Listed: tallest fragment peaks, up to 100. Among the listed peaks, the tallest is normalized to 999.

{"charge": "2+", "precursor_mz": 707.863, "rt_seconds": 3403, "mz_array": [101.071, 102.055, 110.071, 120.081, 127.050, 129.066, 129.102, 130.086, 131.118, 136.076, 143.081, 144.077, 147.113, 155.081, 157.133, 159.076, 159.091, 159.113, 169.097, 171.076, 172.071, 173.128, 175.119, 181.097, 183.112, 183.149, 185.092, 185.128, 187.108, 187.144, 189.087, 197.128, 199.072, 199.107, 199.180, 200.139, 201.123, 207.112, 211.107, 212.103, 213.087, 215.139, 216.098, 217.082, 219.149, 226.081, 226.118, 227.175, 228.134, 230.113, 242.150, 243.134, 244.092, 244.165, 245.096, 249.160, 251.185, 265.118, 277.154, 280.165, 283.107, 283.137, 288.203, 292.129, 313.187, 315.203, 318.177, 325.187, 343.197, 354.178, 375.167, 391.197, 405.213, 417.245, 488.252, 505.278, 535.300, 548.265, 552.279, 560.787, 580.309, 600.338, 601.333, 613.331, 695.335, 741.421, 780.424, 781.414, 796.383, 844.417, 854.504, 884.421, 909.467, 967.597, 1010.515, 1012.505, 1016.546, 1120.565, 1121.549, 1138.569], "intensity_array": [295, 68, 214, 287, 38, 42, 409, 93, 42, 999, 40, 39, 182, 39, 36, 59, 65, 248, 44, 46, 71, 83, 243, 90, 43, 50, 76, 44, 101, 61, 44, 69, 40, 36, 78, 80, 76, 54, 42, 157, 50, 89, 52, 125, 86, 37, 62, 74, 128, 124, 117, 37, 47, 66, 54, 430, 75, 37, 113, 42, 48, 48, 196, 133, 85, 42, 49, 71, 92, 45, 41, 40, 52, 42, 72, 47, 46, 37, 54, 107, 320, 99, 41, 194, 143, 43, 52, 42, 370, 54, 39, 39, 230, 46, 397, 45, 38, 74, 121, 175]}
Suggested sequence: LYQTLTDYEIR - secure, 99%
Modifications: none; Intensity explained: 44%; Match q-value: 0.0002; Measured neutral mass: 1413.711 Da
Annotation: 175.119 (y1 +R); 288.203 (y2 +I); 417.245 (y3 +E); 580.309 (y4 +Y); 695.335 (y5 +D); 796.383 (y6 +T); 909.467 (y7 +L); 1010.515 (y8 +T); 1138.569 (y9 +Q); 277.154 (b2 +LY); 405.213 (b3 +Q); 1120.565 (y9-H2O); 1121.549 (y9-NH3); 560.787 (y9-H2O²⁺); 488.252 (b4-H2O); 601.333 (b5-H2O); 249.160 (a2); 325.187 (int. QTL-H2O); 343.197 (int. QTL); 101.071 (immonium Q); 102.055 (immonium E); 136.076 (immonium Y)

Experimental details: Sample species: Drosophila melanogaster. Digestion protease: trypsin. Acquisition: HCD on Q Exactive.